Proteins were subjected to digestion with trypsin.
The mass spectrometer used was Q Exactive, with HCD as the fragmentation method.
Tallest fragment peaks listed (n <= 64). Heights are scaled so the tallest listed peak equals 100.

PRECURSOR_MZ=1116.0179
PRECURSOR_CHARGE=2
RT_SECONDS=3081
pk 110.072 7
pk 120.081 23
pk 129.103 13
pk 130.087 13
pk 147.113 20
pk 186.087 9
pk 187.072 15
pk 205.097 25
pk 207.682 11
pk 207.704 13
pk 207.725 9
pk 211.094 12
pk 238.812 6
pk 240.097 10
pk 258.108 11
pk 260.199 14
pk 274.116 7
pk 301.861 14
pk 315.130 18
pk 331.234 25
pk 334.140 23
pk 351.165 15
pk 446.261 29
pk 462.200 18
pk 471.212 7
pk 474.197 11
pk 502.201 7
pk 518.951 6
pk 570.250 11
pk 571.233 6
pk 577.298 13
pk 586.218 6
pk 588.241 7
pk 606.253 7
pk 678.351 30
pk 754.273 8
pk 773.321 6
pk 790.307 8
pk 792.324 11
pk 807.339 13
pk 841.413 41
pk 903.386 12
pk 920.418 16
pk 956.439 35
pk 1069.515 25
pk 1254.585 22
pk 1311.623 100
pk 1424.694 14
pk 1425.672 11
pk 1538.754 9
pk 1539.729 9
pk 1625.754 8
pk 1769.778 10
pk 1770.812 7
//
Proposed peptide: FGEQGSSNIGGQIDYTMDALK (secure)
Mods: none; Elemental formula: C95H147N25O35S; Precursor mass error: +0.0 ppm; Matched intensity: 75%
Explained peaks: {"imm(F)": 120.08, "y1-18": 129.10, "y1-17": 130.09, "y1": 147.11, "internal QG": 186.09, "internal GE": 187.07, "b2": 205.10, "internal EQ-18": 240.10, "internal EQ": 258.11, "y2": 260.20, "internal GEQ": 315.13, "y3": 331.23, "b3": 334.14, "y4": 446.26, "b4": 462.20, "b5-17": 502.20, "y5": 577.30, "b6-18": 588.24, "b6": 606.25, "y6": 678.35, "b8-17": 790.31, "b8": 807.34, "y7": 841.41, "b9-17": 903.39, "b9": 920.42, "y8": 956.44, "y9": 1069.52, "y11": 1254.59, "y12": 1311.62, "y13": 1424.69, "y14": 1538.75}